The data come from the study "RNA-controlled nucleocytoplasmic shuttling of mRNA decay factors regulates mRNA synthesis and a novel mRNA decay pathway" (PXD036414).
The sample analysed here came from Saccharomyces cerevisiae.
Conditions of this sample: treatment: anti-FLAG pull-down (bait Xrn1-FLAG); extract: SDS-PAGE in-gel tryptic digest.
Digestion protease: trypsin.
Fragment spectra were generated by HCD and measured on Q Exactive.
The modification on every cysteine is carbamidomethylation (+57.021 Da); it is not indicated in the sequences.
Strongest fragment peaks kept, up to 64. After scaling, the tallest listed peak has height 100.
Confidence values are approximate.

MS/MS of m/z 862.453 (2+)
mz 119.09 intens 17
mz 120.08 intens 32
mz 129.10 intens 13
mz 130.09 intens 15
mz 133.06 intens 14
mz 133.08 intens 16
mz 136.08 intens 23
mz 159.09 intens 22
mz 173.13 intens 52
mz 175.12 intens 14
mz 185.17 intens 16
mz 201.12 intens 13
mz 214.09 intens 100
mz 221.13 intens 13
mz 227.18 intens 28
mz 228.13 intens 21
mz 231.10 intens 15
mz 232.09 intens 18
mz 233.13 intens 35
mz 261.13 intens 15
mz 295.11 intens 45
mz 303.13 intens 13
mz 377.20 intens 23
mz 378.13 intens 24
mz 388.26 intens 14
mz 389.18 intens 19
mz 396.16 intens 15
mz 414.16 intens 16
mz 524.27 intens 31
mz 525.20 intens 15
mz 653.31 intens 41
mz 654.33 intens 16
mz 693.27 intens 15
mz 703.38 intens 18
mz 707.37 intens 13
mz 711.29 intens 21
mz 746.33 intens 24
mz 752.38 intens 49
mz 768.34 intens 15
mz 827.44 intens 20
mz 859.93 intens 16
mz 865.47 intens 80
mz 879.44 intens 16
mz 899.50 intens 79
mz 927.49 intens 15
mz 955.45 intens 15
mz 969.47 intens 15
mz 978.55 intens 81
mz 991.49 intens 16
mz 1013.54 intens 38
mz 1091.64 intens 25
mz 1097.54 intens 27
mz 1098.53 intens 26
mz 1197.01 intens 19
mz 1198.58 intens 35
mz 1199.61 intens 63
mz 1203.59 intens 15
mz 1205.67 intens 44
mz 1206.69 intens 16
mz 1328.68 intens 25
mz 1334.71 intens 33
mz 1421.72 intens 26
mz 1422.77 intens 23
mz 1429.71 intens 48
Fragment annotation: 120.08 = immonium F, 129.10 = y1-H2O, 130.09 = y1-NH3, 214.09 = b3-H2O, 232.09 = b3, 303.13 = b4, 377.20 = y3, 524.27 = y4, 653.31 = y5, 746.33 = b8, 752.38 = y6, 865.47 = y7, 978.55 = y8, 1091.64 = y9, 1205.67 = y10, 1334.71 = y11
Leading candidate: SSGASENLIIVEFTEK
Est. probability: 90%
Other possibilities: none
PTMs: none; Calculated mass: 1722.8676 Da; Share of listed intensity explained: 36%; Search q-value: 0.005; Source protein: Nucleolar complex protein 4 (NOC4, Q06512); Protein positions: 168-183; Neutral mass: 1722.891 Da; Order taken from the database: S1-G3, T14-K16